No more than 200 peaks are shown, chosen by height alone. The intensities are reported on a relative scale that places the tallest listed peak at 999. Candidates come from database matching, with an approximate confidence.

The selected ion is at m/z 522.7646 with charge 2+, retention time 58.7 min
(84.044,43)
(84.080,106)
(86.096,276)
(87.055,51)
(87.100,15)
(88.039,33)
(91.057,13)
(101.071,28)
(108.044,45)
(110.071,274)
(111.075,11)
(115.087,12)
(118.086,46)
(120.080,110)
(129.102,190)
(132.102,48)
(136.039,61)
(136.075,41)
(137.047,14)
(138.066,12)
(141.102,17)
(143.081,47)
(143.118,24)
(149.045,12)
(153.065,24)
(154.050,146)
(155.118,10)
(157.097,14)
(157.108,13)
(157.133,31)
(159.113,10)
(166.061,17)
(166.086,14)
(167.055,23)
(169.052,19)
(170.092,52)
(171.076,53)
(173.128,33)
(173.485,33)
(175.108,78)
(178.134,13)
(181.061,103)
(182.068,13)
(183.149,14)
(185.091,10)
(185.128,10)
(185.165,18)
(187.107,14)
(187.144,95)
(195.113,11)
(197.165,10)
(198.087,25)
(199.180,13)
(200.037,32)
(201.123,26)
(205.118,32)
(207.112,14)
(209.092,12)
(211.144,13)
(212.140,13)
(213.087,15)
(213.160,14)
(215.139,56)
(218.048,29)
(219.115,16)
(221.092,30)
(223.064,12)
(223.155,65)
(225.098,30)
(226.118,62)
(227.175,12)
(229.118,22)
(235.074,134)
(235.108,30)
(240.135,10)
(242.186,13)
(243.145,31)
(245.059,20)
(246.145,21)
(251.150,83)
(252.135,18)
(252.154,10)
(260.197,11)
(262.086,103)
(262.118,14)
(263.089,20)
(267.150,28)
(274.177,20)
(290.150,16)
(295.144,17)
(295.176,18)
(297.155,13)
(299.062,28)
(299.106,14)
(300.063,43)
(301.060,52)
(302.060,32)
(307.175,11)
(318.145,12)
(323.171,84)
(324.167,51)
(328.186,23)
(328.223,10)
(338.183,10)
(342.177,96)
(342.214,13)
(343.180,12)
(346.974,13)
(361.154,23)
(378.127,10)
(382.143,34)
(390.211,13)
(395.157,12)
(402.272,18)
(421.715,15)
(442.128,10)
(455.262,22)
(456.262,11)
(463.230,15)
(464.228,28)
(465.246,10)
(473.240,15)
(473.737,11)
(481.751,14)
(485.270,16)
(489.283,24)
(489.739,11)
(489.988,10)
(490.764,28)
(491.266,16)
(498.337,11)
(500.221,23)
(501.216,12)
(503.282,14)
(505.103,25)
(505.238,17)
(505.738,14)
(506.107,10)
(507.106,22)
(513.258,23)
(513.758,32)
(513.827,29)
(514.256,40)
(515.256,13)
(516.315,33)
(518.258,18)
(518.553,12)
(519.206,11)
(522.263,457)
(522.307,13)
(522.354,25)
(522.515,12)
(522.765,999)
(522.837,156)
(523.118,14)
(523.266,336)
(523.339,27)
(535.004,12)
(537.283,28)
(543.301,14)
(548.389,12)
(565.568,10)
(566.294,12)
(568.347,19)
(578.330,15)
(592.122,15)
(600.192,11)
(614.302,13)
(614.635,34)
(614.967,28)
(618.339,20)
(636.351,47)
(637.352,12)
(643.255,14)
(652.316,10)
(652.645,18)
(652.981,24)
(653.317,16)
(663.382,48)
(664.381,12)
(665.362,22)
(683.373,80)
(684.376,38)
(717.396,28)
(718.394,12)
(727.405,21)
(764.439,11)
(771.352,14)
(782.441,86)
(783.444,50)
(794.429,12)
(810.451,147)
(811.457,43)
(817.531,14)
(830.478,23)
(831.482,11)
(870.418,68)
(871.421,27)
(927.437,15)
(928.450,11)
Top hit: SM[Oxidation]FFNKVGV 99%
Modified residues: oxidation on M2 | Theoretical neutral mass: 1043.5110 Da | Precursor mass error: +3.5 ppm | Intensity explained: 32% | Bonds covered: 7 of 8 | Neutral mass: 1043.515 Da
Identified fragments: parent^2 = 522.765, parent^2 13C = 523.266, y7 = 810.451, b2 = 235.074, immonium F = 120.080, immonium K-NH3 = 84.080, y2 = 175.108, b7 = 870.418, b2-CH4SO = 171.076, immonium N = 87.055, y6 = 663.382, y1 = 118.086, y7 13C = 811.457, parent-H2O^2 13C = 514.256, b3 = 382.143, y5 = 516.315, parent-H2O^2 = 513.758, parent-CH4SO^2 = 490.764, b8^2 = 464.228, b7 13C = 871.421, y3 = 274.177, y4 = 402.272, parent-CH4SO^2 13C = 491.266, b8 = 927.437, y2-H2O = 157.097, b5 = 643.255, b6 = 771.352, y6 13C = 664.381, b3-CH4SO = 318.145
Probably co-isolated: NM[Oxidation]VDIIHSV (2+), giving y2 = 205.118, b2 = 262.086, y3 = 342.177, b3 = 361.154, y4 = 455.262, y5 = 568.347, y6 = 683.373, y7 = 782.441

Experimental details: Organism: Homo sapiens. No protease was used to prepare these peptides. MS/MS on Orbitrap Fusion, fragmentation by HCD.